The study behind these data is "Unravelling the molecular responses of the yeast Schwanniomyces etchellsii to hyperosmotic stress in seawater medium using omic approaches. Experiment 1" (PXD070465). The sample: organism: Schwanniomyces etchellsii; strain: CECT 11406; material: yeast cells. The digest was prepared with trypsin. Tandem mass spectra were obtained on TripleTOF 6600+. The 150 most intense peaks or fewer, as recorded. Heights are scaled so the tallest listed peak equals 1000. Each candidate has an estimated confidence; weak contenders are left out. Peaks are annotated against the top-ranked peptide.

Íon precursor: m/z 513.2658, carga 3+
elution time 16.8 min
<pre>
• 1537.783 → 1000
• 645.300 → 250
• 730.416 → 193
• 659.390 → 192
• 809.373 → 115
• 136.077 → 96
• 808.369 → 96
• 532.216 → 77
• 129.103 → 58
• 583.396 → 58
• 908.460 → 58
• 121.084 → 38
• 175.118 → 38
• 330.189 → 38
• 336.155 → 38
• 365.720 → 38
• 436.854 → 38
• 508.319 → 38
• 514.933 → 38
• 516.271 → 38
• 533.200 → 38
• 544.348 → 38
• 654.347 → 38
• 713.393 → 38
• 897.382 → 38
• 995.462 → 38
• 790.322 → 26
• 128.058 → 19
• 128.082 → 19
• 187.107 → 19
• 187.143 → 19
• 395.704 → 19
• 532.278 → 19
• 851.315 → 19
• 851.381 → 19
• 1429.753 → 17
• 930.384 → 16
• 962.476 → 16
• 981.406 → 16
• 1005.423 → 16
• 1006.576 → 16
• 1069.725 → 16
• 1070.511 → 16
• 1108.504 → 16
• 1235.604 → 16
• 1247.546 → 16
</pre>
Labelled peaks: 645.30 b5, 730.42 y6, 659.39 y5, 136.08 Y immonium, 808.37 b6, 532.22 b4, 175.12 y1, 330.19 y5++, 365.72 y6++, 544.35 y4, 713.39 y6-NH3, 1006.58 y8
Top hit: RMDELYADLQKR, near certain, 99%
Modifications: none
Elemental formula: C65H108N20O21S
Monoisotopic mass: 1536.7719 Da
Matched intensity: 36%
Bonds covered: 6 of 11
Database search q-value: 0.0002
Observed mass: 1536.776 Da
Order not shown by the fragments: R1-E4, L9-K11